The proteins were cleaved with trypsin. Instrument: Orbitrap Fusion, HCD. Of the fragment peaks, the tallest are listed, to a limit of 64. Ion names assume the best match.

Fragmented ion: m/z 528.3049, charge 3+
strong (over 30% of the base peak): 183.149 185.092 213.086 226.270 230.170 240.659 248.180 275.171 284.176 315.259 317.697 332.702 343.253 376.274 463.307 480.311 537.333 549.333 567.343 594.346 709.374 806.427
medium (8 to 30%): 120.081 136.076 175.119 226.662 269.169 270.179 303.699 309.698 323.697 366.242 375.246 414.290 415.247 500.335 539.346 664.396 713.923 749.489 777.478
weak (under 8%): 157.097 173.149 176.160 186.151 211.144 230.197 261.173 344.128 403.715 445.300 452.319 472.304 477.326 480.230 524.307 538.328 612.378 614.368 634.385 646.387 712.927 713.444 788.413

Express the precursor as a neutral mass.
1581.893 Da, the result of (m/z minus 1.00728) times 3.

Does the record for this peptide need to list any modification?
Yes, specifically a TMT 6/10/11-plex tag on the N-terminus and a TMT 6/10/11-plex tag on K10.

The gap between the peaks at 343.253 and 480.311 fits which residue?
The separation is 137.058, consistent with histidine (H) at residue mass 137.059.

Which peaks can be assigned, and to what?
internal-SP-CO (157.097), internal-PI-CO (183.149), internal-SP (185.092), internal-PI (211.144), internal-PD (213.086), intact tag (230.170), b2^2 (240.659), b3-H2O^2 (275.171), b3^2 (284.176), a1 (315.259), b4-H2O^2 (323.697), b4^2 (332.702), b1 (343.253), internal-PDM (344.128), y1 (376.274), y5^2 (403.715), y2-H2O (445.300), a2 (452.319), y2 (463.307), b2 (480.311), a3 (539.346), b3-H2O (549.333), b3 (567.343), y3 (594.346), b4-H2O (646.387), b4 (664.396), y4 (709.374), a5 (749.489), b5 (777.478), y5-H2O (788.413), y5 (806.427)

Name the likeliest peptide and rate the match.
[TMT6plex]-IHSPIPDMSK[TMT6plex] - confident

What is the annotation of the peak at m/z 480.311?
At m/z 480.311 the ion is b2, which denotes the first 2 residues (IH), charge 1+.